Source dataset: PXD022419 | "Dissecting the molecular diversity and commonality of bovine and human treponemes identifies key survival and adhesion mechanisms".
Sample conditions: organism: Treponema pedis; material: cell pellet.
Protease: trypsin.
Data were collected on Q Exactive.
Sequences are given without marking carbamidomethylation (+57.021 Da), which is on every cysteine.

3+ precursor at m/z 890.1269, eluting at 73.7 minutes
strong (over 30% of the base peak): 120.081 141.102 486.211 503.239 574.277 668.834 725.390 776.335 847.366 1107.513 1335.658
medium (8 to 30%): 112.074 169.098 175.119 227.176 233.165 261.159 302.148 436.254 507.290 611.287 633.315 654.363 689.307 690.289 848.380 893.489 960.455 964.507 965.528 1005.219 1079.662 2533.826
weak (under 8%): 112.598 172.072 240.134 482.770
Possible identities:
1. APPAGIFAPAAAENGLIFLASDAPACR (confidence 0.99)
Theoretical neutral mass: 2667.3479 Da
Error: +4.1 ppm
Cleavages seen: 15 of 26
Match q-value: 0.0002
Protein match: Glycoside hydrolase (TPE_1105, S6A3J0)
Location: 219-245
Observed mass: 2667.359 Da
What each peak is:
* 120.081 = imm. F
* 141.102 = a2
* 169.098 = b2
* 172.072 = internal-NG
* 175.119 = y1
* 227.176 = internal-LI
* 233.165 = internal-IF-CO
* 240.134 = internal-APA
* 261.159 = internal-IF
* 436.254 = internal-PPAGI
* 486.211 = y4-NH3
* 503.239 = y4
* 507.290 = b6
* 574.277 = y5
* 654.363 = b7
* 689.307 = y6
* 725.390 = b8
* 776.335 = y7
* 847.366 = y8
* 893.489 = b10
* 960.455 = y9
* 964.507 = b11
* 1107.513 = y10
* 1335.658 = b15